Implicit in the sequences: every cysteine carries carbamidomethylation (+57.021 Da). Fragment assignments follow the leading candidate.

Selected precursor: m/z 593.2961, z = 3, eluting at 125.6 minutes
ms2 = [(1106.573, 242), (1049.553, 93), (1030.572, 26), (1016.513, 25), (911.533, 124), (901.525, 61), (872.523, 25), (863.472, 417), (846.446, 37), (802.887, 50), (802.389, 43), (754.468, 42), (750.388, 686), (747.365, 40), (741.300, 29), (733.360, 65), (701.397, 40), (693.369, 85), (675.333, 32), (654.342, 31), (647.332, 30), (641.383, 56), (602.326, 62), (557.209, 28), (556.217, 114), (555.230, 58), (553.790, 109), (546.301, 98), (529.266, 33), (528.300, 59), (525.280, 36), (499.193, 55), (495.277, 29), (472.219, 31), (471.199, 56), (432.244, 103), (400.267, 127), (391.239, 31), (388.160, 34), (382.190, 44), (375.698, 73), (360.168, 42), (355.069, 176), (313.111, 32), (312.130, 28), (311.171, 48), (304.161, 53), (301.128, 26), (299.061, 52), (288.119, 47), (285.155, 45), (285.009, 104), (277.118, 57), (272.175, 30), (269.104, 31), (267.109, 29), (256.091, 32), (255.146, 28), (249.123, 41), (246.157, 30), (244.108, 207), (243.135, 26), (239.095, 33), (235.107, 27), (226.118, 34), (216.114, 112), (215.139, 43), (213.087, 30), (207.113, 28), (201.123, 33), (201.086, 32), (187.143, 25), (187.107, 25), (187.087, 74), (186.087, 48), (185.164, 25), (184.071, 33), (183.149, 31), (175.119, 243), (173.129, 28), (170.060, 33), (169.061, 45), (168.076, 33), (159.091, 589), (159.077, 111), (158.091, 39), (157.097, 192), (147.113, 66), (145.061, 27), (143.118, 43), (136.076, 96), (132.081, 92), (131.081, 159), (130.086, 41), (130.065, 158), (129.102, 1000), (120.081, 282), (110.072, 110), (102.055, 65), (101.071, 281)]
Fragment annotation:
y1 +R: 175.119
y2 +E: 304.161
y4 +NK: 546.301
y5 +F: 693.369
y6 +G: 750.388
y6^2+: 375.698
y7 +L: 863.472
y7^2+: 432.244
y8 +W: 1049.553
y8^2+: 525.280
y9 +G: 1106.573
y9^2+: 553.790
y13^2+: 747.365
b2 +GV: 157.097
b3 +Q: 285.155
b15^2+: 802.389
y1-NH3: 158.091
y6-NH3: 733.360
y7-NH3: 846.446
y14-NH3^2+: 802.887
a2: 129.102
int(GS): 145.061
int(QG): 186.087
int(GW-CO): 216.114
int(GW): 244.108
int(GWG): 301.128
int(GSGW): 388.160
immonium Q: 101.071
immonium E: 102.055
immonium F: 120.081
immonium W: 159.091
Leading candidate: GVQGSGWGWLGFNKER (0.99)
Chemical formula: C81H116N24O22
Theoretical neutral mass: 1776.8696 Da
Intensity explained: 60%
Cleavages seen: 10 of 15
From protein: Superoxide dismutase [Mn], mitochondrial (SOD2, P04179)
Position in protein: 141-156
Observed mass: 1776.866 Da
Order not shown by the fragments: G1-V2, G4-W7, N13-K14

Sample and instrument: Taxon: Homo sapiens. Sample details: material: peripheral blood mononuclear cells; treatment: inflammatory stimulation plus dexamethasone; extract: cytoplasmic proteins. Fragmentation = HCD.